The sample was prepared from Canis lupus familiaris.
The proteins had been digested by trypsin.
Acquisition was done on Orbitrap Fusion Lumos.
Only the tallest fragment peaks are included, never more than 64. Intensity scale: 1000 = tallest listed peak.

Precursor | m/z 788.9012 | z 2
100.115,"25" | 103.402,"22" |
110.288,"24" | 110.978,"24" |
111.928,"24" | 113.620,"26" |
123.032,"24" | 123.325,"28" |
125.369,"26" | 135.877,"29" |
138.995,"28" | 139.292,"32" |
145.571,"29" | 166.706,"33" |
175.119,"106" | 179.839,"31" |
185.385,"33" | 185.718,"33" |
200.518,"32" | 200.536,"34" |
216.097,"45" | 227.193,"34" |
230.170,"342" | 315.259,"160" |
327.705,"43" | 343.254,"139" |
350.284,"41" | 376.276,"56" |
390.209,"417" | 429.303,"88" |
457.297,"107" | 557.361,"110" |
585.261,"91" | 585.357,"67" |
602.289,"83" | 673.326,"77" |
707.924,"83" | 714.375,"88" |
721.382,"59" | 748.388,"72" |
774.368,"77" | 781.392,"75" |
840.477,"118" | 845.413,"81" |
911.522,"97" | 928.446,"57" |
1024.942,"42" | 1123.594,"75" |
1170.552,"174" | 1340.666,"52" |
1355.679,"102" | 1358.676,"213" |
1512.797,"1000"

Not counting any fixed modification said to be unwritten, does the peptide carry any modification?
Yes. To report: a TMT 6/10/11-plex tag on the N-terminus and oxidation on M4.

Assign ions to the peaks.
{"y(1) +R": 175.12, "y(3) +SQ": 390.21, "y(5) +PD": 602.29, "y(6) +A": 673.33, "y(7) +T": 774.37, "y(8) +A": 845.41, "b(1) +[TMT6plex]-I": 343.25, "b(2) +N": 457.30, "b(3) +Q": 585.36, "y(5)-17": 585.26, "y(9)-64": 928.45, "y(11)-64": 1170.55, "b(4)-18": 714.38, "b(6)-64": 840.48, "b(9)-64": 1123.59, "a(1)": 315.26, "a(2)": 429.30, "a(3)": 557.36, "tag ion": 230.17}

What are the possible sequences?
[TMT6plex]-INQM[Oxidation]ATAPDSQR (confidence 99%)

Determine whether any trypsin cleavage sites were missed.
There are none.

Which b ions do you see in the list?
b1, b2 and b3.

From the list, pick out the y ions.
y1, y3, y5, y6, y7 and y8.

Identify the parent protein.
Structural maintenance of chromosomes protein (SMC3, A0A8C0Z246), residues 144 to 155.